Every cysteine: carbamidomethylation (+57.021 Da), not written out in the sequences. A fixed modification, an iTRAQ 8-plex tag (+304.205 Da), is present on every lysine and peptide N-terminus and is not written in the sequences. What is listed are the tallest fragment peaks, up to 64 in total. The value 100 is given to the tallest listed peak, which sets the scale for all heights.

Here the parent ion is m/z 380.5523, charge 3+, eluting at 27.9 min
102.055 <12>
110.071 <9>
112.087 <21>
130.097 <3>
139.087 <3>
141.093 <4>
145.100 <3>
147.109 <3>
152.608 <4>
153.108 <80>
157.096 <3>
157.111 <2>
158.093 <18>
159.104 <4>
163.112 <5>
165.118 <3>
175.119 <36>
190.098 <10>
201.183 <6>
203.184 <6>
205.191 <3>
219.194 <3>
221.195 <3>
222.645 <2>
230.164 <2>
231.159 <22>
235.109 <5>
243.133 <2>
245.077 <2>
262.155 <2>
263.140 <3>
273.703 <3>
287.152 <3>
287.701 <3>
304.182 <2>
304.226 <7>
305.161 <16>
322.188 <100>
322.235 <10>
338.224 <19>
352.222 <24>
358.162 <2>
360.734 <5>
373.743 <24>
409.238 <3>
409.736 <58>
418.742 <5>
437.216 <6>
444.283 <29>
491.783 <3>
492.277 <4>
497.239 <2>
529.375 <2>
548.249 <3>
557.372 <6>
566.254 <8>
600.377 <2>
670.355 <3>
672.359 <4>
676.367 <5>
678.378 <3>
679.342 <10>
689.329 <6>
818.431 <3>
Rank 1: GVLEDFR
Confidence in the match: fairly high
Molecular formula: C44[13C]7H82N13[15N]O15
Theoretical neutral mass: 1138.6289 Da
Cleavages seen: 5 of 6
Precursor neutral mass: 1138.635 Da
Order not fixed by the main ion series: G1-V2
Peak assignments:
y1 175.119
y2 322.188
y3 437.216
y4 566.254
y5 679.342
y1-H2O 157.111
y1-NH3 158.093
y2-NH3 305.161
y4-H2O 548.249
LED internal 358.162
imm E 102.055
imm R-NH3 112.087

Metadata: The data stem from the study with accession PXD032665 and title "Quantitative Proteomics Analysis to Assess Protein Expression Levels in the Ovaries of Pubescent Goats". The sample originates from Capra hircus. Recorded for this sample: strain: Anhui white goat; material: ovary; itraq mix: prepubertal and pubertal ovaries. The digestion used trypsin. The instrument used was Q Exactive HF.